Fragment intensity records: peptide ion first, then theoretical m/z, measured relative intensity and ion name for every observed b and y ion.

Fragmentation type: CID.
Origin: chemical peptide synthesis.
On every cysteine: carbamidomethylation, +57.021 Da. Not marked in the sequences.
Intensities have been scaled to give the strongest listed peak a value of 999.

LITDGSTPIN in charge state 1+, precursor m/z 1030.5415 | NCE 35
	688.35 / 999 [b7]
	898.49 / 959 [b9]
	804.37 / 466 [y8]
	343.20 / 440 [y3]
	444.25 / 320 [y4]
	785.40 / 186 [b8]
	703.33 / 173 [y7]
	587.30 / 160 [b6]
	500.27 / 107 [b5]
	588.30 / 93 [y6]
	917.46 / 53 [y9]
	328.22 / 27 [b3]
	443.25 / 27 [b4]
	531.28 / 27 [y5]

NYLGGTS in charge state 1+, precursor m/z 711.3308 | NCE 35
	606.29 / 999 [b6]
	391.20 / 829 [b3]
	434.22 / 689 [y5]
	448.22 / 260 [b4]
	505.24 / 240 [b5]
	278.11 / 180 [b2]
	597.29 / 100 [y6]
	321.14 / 20 [y4]

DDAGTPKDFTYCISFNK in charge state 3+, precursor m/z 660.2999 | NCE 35
	760.37 / 999 [y12 2+]
	768.37 / 759 [y6]
	839.40 / 629 [y14 2+]
	495.26 / 579 [y4]
	916.89 / 529 [b16 2+]
	608.34 / 480 [y5]
	874.92 / 460 [y15 2+]
	686.28 / 360 [b12 2+]
	466.22 / 340 [y7 2+]
	647.79 / 340 [y10 2+]
	606.26 / 330 [b11 2+]
	786.34 / 320 [b14 2+]
	524.73 / 290 [b10 2+]
	460.17 / 280 [b5]
	931.43 / 280 [y7]
	742.82 / 270 [b13 2+]
	810.89 / 270 [y13 2+]
	1048.46 / 260 [b10]
	408.22 / 230 [y3]
	932.43 / 150 [y16 2+]
	384.69 / 120 [y6 2+]
	859.87 / 120 [b15 2+]
	231.06 / 90 [b2]
	516.74 / 90 [y8 2+]
	590.28 / 90 [y9 2+]
	711.84 / 90 [y11 2+]
	302.10 / 70 [b3]
	685.32 / 70 [b7]
	1211.52 / 70 [b11]
	261.16 / 60 [y2]
	359.12 / 60 [b4]
	800.34 / 60 [b8]
	947.41 / 60 [b9]
	557.22 / 50 [b6]
	343.16 / 30 [b7 2+]
	474.21 / 30 [b9 2+]
	1032.48 / 30 [y8]
	400.67 / 20 [b8 2+]
	304.67 / 10 [y5 2+]
	1371.55 / 10 [b12]

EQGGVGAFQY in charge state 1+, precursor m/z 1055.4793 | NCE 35
	798.38 / 999 [y8]
	874.41 / 813 [b9]
	746.35 / 457 [b8]
	585.27 / 356 [y5]
	599.28 / 356 [b7]
	741.36 / 305 [y7]
	684.34 / 203 [y6]
	457.21 / 152 [y3]
	471.22 / 135 [b5]
	528.24 / 68 [b6]
	310.14 / 34 [y2]
	926.44 / 34 [y9]

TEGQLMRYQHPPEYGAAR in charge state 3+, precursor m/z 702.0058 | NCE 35
	430.72 / 999 [y8 2+]
	860.43 / 699 [y8]
	1244.58 / 490 [b10]
	622.80 / 450 [b10 2+]
	763.37 / 420 [y7]
	937.46 / 360 [y16 2+]
	537.28 / 210 [y5]
	1107.53 / 190 [b9]
	382.19 / 170 [y7 2+]
	666.32 / 140 [y6]
	788.38 / 130 [y13 2+]
	671.32 / 110 [b11 2+]
	844.92 / 80 [y14 2+]
	965.45 / 80 [b17 2+]
	499.25 / 60 [y9 2+]
	784.37 / 60 [b13 2+]
	908.95 / 60 [y15 2+]
	997.48 / 50 [y9]
	490.24 / 40 [b8 2+]
	660.30 / 40 [b6]
	722.86 / 40 [y12 2+]
	929.93 / 40 [b16 2+]
	374.21 / 30 [y4]
	416.18 / 30 [b4]
	554.27 / 30 [b9 2+]
	644.81 / 30 [y11 2+]
	816.40 / 30 [b7]
	865.90 / 30 [b14 2+]
	979.47 / 30 [b8]
	231.10 / 20 [b2]
	408.71 / 10 [b7 2+]
	529.26 / 10 [b5]
	563.28 / 10 [y10 2+]
	894.41 / 10 [b15 2+]